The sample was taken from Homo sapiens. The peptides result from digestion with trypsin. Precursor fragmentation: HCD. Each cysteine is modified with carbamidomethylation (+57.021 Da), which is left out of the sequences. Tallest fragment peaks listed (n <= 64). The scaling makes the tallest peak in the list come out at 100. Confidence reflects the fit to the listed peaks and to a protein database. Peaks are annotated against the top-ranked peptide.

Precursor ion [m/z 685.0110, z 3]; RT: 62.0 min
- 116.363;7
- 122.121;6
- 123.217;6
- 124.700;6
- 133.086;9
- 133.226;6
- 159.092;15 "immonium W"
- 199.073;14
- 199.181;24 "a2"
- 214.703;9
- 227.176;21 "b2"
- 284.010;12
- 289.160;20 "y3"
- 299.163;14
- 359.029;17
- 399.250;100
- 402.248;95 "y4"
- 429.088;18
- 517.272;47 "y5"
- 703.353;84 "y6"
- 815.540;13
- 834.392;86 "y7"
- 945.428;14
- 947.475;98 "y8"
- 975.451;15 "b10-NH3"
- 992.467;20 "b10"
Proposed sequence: LLFSGASDNSIIMWDIGGR as its M+1 isotope (90%)
Formula: C91H142N24O28S | Matched intensity: 68% | Bond coverage: 8 of 18 | Protein match: WD repeat and FYVE domain-containing protein 1 (WDFY1, Q8IWB7) | Taxon: Homo sapiens